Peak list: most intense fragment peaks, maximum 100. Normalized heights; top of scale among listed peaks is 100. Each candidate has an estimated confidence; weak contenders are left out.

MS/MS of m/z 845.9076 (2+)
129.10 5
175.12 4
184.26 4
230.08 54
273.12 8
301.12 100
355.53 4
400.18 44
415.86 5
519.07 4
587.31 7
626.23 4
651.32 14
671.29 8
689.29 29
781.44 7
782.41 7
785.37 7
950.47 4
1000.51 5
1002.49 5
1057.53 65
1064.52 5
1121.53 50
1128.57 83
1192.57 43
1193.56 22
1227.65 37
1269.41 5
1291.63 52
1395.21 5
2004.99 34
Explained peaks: 175.12 -> y1 +R, 651.32 -> y5, 950.47 -> y8 +AID, 1064.52 -> y10 +GG, 1121.53 -> y11 +G, 1192.57 -> y12 +A, 1291.63 -> y13 +V, 230.08 -> b2 +ND, 301.12 -> b3 +A, 400.18 -> b4 +V, 587.31 -> y5-CH4SO, 1000.51 -> y10-CH4SO, 1057.53 -> y11-CH4SO, 1128.57 -> y12-CH4SO, 273.12 -> a3
Possible identities:
- NDAVVAGGGAIDM(+15.99)EISR, probability 99%
PTMs: oxidation on M13 | Formula: C68H115N21O27S | Intensity explained: 74% | Cleavages seen: 9 of 16 | Protein: T-complex protein 1 subunit eta (LOC113507248, A0A7E5WZQ1) | Organism: Trichoplusia ni | Order not fixed by the main ion series: N1-D2, A10-D12, M13-S16

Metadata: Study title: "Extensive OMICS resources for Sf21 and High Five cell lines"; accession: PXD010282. Organisms in this study: Spodoptera frugiperda and Trichoplusia ni. Recorded for this sample: strain: High Five; material: cells; extract: tryptic peptides, high pH reversed-phase prefractionated; method: MaxQuant Andromeda peak list, HCD FTMS. The peptides come from proteins digested with trypsin. Fragments with a clear isotope pattern were recalculated as singly charged ions.